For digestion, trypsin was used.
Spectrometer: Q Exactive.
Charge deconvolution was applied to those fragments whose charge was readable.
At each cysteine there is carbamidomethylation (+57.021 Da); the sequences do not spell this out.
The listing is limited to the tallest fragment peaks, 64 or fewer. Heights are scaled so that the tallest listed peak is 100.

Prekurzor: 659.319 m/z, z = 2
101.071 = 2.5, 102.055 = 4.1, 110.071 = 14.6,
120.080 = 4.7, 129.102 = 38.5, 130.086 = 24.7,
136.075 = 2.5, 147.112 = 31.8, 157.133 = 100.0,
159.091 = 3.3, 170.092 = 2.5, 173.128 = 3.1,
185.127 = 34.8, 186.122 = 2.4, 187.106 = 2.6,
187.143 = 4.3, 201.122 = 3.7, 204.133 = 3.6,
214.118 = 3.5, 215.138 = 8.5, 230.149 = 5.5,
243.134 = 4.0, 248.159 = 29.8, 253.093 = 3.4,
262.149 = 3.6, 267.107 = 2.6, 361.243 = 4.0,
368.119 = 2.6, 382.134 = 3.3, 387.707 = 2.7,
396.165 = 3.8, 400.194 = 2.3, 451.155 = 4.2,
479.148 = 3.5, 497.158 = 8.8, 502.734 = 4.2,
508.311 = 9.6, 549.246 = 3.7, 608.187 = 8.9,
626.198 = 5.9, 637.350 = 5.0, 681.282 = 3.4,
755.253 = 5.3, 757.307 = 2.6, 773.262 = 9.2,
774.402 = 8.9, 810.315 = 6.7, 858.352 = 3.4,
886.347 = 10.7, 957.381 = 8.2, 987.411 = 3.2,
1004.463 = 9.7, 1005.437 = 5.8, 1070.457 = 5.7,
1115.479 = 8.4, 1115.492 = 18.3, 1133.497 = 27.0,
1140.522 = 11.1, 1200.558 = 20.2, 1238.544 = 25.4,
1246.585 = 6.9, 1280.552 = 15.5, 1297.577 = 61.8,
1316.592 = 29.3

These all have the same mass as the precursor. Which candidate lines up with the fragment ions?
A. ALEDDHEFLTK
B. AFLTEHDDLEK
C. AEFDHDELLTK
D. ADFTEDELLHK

Answer: A

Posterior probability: 99%
Labelled peaks: 102.055 E immonium | 110.071 H immonium | 120.080 F immonium | 129.102 y1-H2O | 130.086 y1-NH3 | 147.112 y1 | 157.133 a2 | 185.127 b2 | 187.143 internal LT-CO | 215.138 internal LT | 230.149 y2-H2O | 243.134 internal LE | 248.159 y2 | 253.093 internal DH | 267.107 internal HE | 361.243 y3 | 368.119 internal DDH | 382.134 internal DHE | 387.707 y6^2+ | 497.158 internal EDDH | 502.734 y8^2+ | 508.311 y4 | 637.350 y5 | 681.282 b6 | 774.402 y6 | 810.315 b7 | 957.381 b8 | 1004.463 y8 | 1070.457 b9 | 1115.492 y9-H2O | 1133.497 y9 | 1246.585 y10